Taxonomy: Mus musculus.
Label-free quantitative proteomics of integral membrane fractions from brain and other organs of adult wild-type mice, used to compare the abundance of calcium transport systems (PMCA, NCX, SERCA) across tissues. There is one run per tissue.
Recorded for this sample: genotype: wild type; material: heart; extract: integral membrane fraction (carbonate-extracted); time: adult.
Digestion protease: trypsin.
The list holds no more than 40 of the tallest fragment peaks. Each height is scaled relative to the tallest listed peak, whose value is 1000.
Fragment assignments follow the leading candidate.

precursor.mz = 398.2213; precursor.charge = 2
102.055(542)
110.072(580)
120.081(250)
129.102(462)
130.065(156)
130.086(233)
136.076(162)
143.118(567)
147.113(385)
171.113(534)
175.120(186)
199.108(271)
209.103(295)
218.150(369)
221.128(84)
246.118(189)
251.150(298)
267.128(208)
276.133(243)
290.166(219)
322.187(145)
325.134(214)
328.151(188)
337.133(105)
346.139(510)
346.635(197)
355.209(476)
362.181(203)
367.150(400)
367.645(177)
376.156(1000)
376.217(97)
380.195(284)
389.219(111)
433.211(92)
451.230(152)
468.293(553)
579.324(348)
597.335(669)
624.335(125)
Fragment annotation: 147.113 is y1 +K, 218.150 is y2 +A, 355.209 is y3 +H, 468.293 is y4 +L, 597.335 is y5 +E, 199.108 is b2 +[Formyl]-GL, 328.151 is b3 +E, 129.102 is y1-H2O, 130.086 is y1-NH3, 579.324 is y5-H2O, 290.166 is y5-H2O++, 171.113 is a2, 389.219 is precursor-H2O++, 209.103 is internal-HA, 251.150 is internal-LH, 322.187 is internal-LHA, 362.181 is internal-ELH-H2O, 380.195 is internal-ELH, 451.230 is internal-ELHA, 102.055 is E immonium, 110.072 is H immonium
Best candidate: [Formyl]-GLELHAK
P(correct): 0.85
Runners-up: none of these, probability 0.15
PTMs: formylation on the N-terminus | Molecular formula: C35H58N10O11 | Calculated monoisotopic mass: 794.4287 Da | Mass error: -0.8 ppm | Matched intensity: 60% | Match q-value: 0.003 | Precursor neutral mass: 794.428 Da | Order not shown by the fragments: G1-L2